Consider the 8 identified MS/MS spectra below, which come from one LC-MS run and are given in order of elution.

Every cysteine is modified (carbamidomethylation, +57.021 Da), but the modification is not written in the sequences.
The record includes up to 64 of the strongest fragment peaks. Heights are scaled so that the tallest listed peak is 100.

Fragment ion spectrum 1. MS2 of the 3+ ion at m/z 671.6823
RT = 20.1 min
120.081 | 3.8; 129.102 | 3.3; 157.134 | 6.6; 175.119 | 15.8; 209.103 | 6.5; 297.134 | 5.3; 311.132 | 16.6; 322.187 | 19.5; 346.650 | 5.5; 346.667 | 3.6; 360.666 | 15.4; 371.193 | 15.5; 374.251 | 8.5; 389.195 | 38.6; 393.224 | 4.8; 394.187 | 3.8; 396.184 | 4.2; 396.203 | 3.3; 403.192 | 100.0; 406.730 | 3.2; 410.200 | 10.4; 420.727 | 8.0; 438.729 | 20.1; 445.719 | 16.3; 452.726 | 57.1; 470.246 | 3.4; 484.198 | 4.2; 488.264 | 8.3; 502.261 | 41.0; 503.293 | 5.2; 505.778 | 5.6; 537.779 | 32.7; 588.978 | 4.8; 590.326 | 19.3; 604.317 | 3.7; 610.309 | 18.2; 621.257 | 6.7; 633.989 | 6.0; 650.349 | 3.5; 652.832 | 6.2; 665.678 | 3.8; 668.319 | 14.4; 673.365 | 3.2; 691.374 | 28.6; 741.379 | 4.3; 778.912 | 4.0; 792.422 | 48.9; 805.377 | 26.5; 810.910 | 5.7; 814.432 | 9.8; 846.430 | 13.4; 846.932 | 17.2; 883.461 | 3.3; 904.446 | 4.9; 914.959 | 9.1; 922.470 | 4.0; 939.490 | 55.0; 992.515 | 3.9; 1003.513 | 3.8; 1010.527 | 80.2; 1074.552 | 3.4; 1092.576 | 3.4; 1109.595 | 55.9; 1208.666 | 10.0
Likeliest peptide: LAHAM[Oxidation]GAHVVAFTTSEAKR - 0.99
Elemental formula: C87H141N27O26S | Calculated mass: 2012.0262 Da | Neutral mass: 2012.025 Da
Interpreted peaks: 120.081 -> imm F | 157.134 -> a2 | 175.119 -> y1 | 209.103 -> internal AH | 322.187 -> b3 | 374.251 -> y3 | 393.224 -> b4 | 394.187 -> b8-18^2 | 403.192 -> b8^2 | 452.726 -> b9^2 | 470.246 -> y8^2 | 502.261 -> b10^2 | 503.293 -> y4 | 537.779 -> b11^2 | 590.326 -> y5 | 604.317 -> b7-64 | 610.309 -> y17^3 | 633.989 -> y18^3 | 650.349 -> precursor-64^3 | 652.832 -> b13-18^2 | 665.678 -> precursor-18^3 | 668.319 -> b7 | 673.365 -> y12^2 | 691.374 -> y6 | 741.379 -> b8-64 | 778.912 -> y15-64^2 | 792.422 -> y7 | 805.377 -> b8 | 810.910 -> y15^2 | 814.432 -> y16-64^2 | 846.430 -> y16^2 | 846.932 -> y16^2+i | 904.446 -> b9 | 914.959 -> y17^2 | 922.470 -> y8-17 | 939.490 -> y8 | 992.515 -> y9-18 | 1003.513 -> b10 | 1010.527 -> y9 | 1074.552 -> b11 | 1092.576 -> y10-17 | 1109.595 -> y10 | 1208.666 -> y11

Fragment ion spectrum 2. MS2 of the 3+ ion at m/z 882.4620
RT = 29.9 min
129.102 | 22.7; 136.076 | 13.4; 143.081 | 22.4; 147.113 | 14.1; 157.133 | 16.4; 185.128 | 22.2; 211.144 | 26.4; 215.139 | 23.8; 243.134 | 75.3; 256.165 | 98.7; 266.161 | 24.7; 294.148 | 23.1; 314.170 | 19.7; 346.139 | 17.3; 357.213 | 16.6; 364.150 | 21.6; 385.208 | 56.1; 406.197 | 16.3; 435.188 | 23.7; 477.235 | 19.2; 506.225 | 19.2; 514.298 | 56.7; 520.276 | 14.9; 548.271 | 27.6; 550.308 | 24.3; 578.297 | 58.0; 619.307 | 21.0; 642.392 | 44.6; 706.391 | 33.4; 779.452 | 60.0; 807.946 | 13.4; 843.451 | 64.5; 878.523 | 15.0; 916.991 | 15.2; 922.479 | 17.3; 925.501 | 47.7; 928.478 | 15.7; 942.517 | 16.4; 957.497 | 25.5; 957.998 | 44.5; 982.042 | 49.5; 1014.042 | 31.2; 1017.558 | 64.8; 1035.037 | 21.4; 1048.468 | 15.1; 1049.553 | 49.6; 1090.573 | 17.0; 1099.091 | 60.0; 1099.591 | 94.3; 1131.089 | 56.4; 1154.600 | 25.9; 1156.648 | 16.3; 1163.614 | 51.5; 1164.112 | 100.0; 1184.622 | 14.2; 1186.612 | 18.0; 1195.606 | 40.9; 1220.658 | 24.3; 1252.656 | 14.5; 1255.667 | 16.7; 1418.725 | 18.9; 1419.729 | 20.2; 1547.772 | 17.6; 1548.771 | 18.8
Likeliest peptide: AAIEYAIANDRDSVTLVHKGNIM[Oxidation]K - 0.99
Elemental formula: C114H189N33O37S | Calculated mass: 2644.3643 Da | Neutral mass: 2644.364 Da
Interpreted peaks: 129.102 -> y1-18 | 136.076 -> imm Y | 143.081 -> b2 | 147.113 -> y1 | 256.165 -> b3 | 294.148 -> y2 | 314.170 -> internal AIE | 346.139 -> internal EYA-18 | 357.213 -> a4 | 364.150 -> internal EYA | 385.208 -> b4 | 406.197 -> internal IEY | 477.235 -> internal AIEY | 514.298 -> y5-64 | 520.276 -> a5 | 548.271 -> b5 | 578.297 -> y5 | 619.307 -> b6 | 642.392 -> y6-64 | 706.391 -> y6 | 779.452 -> y7-64 | 843.451 -> y7 | 878.523 -> y8-64 | 925.501 -> y8-17 | 942.517 -> y8 | 957.497 -> y17^2 | 957.998 -> y17^2+i | 982.042 -> y18-64^2 | 1014.042 -> y18^2 | 1017.558 -> y19-64^2 | 1049.553 -> y19^2 | 1099.091 -> y20-64^2 | 1099.591 -> y20-64^2+i | 1131.089 -> y20^2 | 1156.648 -> y10 | 1163.614 -> y21-64^2 | 1164.112 -> y21-64^2+i | 1186.612 -> y21-18^2 | 1195.606 -> y21^2

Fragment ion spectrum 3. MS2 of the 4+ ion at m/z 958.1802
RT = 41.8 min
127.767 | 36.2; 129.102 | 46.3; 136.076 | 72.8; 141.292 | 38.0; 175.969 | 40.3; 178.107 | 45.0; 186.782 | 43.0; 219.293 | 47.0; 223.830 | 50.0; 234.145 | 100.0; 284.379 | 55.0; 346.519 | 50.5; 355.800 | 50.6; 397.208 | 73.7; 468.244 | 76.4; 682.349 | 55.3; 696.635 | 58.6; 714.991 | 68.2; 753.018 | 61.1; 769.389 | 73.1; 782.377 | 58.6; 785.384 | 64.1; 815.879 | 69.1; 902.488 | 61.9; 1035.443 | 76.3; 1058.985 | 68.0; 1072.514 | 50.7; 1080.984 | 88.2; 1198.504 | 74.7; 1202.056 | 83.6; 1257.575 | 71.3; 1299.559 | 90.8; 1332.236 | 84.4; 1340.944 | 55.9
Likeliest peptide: SREFLM[Oxidation]KDAYSFHTSQESLQETYDAM[Oxidation]YAAYSK - 0.90
Elemental formula: C168H245N41O58S2 | Calculated mass: 3828.6924 Da | Neutral mass: 3828.692 Da
Interpreted peaks: 129.102 -> y1-18 | 136.076 -> imm Y | 234.145 -> y2 | 397.208 -> y3 | 468.244 -> y4 | 785.384 -> y7-64 | 1035.443 -> y9 | 1080.984 -> b18^2 | 1198.504 -> y10 | 1257.575 -> b10 | 1299.559 -> y11

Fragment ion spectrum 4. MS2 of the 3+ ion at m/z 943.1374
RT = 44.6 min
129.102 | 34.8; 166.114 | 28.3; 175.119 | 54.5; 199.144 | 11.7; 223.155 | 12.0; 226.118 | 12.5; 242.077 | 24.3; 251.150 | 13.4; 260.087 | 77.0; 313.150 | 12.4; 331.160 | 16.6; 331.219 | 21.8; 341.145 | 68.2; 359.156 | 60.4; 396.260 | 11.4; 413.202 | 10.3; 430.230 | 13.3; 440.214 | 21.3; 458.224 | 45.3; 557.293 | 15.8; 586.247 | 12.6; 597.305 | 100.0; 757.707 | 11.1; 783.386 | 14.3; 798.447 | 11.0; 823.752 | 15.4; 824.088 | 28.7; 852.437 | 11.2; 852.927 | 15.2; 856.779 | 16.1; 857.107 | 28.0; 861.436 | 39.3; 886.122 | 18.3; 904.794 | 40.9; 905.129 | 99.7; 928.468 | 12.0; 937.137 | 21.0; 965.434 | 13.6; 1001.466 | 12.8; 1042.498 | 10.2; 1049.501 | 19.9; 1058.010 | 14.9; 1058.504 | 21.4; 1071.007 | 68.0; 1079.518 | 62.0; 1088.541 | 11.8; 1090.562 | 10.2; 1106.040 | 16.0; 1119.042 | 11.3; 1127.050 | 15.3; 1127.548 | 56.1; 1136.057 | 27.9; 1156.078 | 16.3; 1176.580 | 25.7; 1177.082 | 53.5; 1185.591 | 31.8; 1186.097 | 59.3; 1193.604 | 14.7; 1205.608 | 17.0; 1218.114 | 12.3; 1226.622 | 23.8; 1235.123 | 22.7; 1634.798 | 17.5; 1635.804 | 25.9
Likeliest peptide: DGSVVVLGYTDRIGSDAYNQGLSERR - 0.90
Elemental formula: C119H191N37O43 | Calculated mass: 2826.3896 Da | Neutral mass: 2826.390 Da
Interpreted peaks: 166.114 -> y2^2 | 175.119 -> y1 | 199.144 -> internal VV | 242.077 -> b3-18 | 260.087 -> b3 | 331.160 -> a4 | 331.219 -> y2 | 341.145 -> b4-18 | 359.156 -> b4 | 430.230 -> a5 | 440.214 -> b5-18 | 458.224 -> b5 | 557.293 -> b6 | 597.305 -> y10^2 | 783.386 -> y14^2 | 852.437 -> y15-18^2 | 852.927 -> y15-17^2 | 856.779 -> y23^3 | 857.107 -> y23^3+i | 861.436 -> y15^2 | 904.794 -> y25^3 | 905.129 -> y25^3+i | 937.137 -> precursor-18^3 | 1042.498 -> y18-17^2 | 1071.007 -> y19-17^2 | 1079.518 -> y19^2 | 1127.050 -> y20-18^2 | 1127.548 -> y20-17^2 | 1136.057 -> y20^2 | 1176.580 -> y10-17 | 1177.082 -> y21-17^2 | 1185.591 -> y21^2 | 1186.097 -> y21^2+i | 1193.604 -> y10 | 1226.622 -> y22-17^2 | 1235.123 -> y22^2 | 1634.798 -> b16 | 1635.804 -> b16+i

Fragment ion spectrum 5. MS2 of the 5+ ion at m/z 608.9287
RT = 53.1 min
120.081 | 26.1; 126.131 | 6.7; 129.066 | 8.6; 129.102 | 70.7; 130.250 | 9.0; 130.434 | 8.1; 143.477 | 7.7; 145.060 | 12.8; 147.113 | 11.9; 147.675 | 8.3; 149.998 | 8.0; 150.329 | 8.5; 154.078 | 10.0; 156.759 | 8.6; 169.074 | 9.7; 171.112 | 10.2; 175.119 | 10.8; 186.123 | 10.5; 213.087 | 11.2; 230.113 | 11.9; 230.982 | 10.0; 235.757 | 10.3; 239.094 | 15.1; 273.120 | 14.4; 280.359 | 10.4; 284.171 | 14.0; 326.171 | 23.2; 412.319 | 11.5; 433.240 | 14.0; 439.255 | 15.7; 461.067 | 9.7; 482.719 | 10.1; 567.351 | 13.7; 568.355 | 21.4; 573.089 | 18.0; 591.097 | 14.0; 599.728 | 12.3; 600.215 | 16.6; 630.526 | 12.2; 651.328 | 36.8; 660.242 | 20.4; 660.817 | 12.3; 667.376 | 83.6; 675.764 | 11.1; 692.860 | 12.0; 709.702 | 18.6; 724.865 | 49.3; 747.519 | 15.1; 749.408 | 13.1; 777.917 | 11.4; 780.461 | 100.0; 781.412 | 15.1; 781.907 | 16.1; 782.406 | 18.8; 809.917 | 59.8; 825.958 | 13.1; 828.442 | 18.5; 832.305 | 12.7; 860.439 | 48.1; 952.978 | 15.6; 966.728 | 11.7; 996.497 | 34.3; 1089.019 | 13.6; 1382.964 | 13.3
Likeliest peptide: NVKPDILIGVSGQTGLFTEEIIREM[Oxidation]HK - 0.90
Elemental formula: C134H222N36O42S | Calculated mass: 3039.6063 Da | Neutral mass: 3039.607 Da
Interpreted peaks: 120.081 -> imm F | 129.102 -> y1-18 | 145.060 -> internal SG | 147.113 -> y1 | 171.112 -> internal IG | 186.123 -> a2 | 213.087 -> internal PD | 230.113 -> internal QT | 273.120 -> internal SGQ | 284.171 -> y2 | 326.171 -> internal PDI | 439.255 -> internal PDIL | 651.328 -> y10^2 | 667.376 -> b6 | 692.860 -> y11-64^2 | 724.865 -> y11^2 | 749.408 -> y12-64^2 | 777.917 -> y13-64^2 | 780.461 -> b7 | 781.412 -> y12^2 | 809.917 -> y13^2 | 828.442 -> y14-64^2 | 860.439 -> y14^2 | 952.978 -> y16^2 | 996.497 -> y17^2

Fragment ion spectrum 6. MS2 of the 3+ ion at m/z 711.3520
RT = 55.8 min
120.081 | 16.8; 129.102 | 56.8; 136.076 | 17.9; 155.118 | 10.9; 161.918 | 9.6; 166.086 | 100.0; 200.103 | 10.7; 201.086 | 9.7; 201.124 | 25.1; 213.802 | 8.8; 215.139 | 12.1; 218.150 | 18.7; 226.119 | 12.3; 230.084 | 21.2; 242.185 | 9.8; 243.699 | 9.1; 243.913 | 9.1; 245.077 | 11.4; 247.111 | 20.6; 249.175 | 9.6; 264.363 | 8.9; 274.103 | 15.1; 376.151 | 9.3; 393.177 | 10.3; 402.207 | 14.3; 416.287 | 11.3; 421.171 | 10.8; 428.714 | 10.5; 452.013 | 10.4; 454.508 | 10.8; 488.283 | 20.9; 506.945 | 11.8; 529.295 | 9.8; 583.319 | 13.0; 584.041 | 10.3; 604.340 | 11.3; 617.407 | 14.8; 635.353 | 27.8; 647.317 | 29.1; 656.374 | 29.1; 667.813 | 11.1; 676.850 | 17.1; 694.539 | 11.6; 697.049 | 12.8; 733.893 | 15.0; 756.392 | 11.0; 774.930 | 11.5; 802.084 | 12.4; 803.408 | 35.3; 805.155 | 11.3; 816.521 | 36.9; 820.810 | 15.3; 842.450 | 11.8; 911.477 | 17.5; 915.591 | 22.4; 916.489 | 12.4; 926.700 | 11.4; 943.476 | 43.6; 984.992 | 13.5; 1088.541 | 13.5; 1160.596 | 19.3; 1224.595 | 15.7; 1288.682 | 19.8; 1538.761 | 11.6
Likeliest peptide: VM[Oxidation]SDAFIKAEM[Oxidation]ELFAAQAK - 0.90
Elemental formula: C94H150N22O30S2 | Calculated mass: 2131.0330 Da | Neutral mass: 2131.034 Da
Interpreted peaks: 120.081 -> imm F | 129.102 -> y1-18 | 201.124 -> y2-17 | 218.150 -> y2 | 247.111 -> b2 | 488.283 -> y5 | 635.353 -> y6 | 676.850 -> y12^2 | 842.450 -> y15^2 | 911.477 -> y17-64^2 | 943.476 -> y17^2 | 1160.596 -> y11-64 | 1224.595 -> y11
Probably co-isolated: RVGETLM[Oxidation]IGDEVTVTVLGVK/3 at m/z 711.39, with 416.287 -> y4 | 656.374 -> b6 | 803.408 -> b7 | 816.521 -> y8 | 915.591 -> y9 | 916.489 -> b8 | 1088.541 -> b10

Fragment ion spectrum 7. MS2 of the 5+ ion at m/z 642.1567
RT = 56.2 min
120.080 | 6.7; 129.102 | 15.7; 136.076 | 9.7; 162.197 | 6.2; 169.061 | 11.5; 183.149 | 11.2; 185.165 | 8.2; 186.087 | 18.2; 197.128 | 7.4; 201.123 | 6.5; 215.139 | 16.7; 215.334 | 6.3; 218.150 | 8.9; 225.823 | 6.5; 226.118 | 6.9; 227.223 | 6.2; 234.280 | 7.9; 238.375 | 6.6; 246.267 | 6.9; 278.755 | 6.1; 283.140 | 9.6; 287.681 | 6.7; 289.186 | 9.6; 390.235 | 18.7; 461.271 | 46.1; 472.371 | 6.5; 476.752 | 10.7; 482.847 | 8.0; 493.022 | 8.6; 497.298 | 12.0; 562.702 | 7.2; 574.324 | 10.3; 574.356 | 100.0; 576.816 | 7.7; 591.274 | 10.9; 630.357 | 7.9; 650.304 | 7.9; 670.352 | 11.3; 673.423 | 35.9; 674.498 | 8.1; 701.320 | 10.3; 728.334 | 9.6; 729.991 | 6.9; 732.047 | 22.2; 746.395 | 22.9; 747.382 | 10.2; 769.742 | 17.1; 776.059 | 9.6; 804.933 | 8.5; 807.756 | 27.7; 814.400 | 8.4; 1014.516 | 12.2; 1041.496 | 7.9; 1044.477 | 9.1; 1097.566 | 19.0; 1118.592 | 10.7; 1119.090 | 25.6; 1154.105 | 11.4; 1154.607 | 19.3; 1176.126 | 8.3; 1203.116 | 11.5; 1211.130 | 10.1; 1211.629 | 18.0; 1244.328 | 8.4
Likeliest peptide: ANPLYQKHIISINDLSRDDLNLVLATAAK - 0.90
Elemental formula: C142H236N40O44 | Calculated mass: 3205.7459 Da | Neutral mass: 3205.747 Da
Interpreted peaks: 129.102 -> y1-18 | 136.076 -> imm Y | 169.061 -> b2-17 | 186.087 -> b2 | 201.123 -> y2-17 | 218.150 -> y2 | 283.140 -> b3 | 287.681 -> y6^2 | 289.186 -> y3 | 390.235 -> y4 | 461.271 -> y5 | 476.752 -> b8^2 | 574.356 -> y6 | 630.357 -> internal PLYQK | 673.423 -> y7 | 732.047 -> b19^3 | 769.742 -> b20^3 | 807.756 -> b21^3 | 1097.566 -> b19^2 | 1154.105 -> b20^2 | 1154.607 -> b20^2+i | 1211.130 -> b21^2 | 1211.629 -> b21^2+i

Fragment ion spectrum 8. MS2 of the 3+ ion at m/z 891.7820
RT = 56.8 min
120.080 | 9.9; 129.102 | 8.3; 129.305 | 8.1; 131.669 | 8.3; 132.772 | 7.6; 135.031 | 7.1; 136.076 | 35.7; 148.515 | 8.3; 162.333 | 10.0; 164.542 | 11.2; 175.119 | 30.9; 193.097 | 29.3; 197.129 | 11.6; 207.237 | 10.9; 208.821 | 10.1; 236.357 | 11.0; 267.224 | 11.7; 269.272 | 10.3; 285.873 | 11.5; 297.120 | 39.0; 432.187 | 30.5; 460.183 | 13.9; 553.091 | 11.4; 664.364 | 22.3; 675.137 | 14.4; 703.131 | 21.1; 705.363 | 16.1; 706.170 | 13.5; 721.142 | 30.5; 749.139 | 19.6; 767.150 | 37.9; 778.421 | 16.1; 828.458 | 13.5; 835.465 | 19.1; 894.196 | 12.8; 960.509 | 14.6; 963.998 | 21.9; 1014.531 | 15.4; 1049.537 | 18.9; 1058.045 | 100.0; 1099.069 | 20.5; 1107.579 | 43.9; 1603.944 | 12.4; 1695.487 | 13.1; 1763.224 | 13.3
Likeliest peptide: [Gln->pyro-Glu]-QQGYVSTEELVEHFSVSPQTIRR - 0.90
Elemental formula: C117H181N33O39 | Calculated mass: 2672.3194 Da | Neutral mass: 2672.324 Da
Interpreted peaks: 120.080 -> imm F | 136.076 -> imm Y | 175.119 -> y1 | 297.120 -> b3 | 432.187 -> a4 | 460.183 -> b4 | 664.364 -> y11^2 | 778.421 -> y13^2 | 963.998 -> y16^2 | 1014.531 -> y17^2 | 1049.537 -> y18-17^2 | 1058.045 -> y18^2 | 1099.069 -> y19-17^2 | 1107.579 -> y19^2

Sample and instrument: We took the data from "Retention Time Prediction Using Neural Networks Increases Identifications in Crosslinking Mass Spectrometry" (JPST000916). Sample origin: Escherichia coli. E. coli K-12 lysate SEC-fractionated, crosslinked with DSS, pooled, reduced/alkylated, LysC/trypsin digested, SCX and hSAX fractionated; nano-RP C18 50 cm LC, Q Exactive HF (or Fusion Lumos), top10 stepped-HCD, precursors z=3-6. The sample: material: Fanconi anaemia monoubiquitin ligase complex; extract: SCX fractionation; fraction: SCX 25 to 28. Digested with trypsin.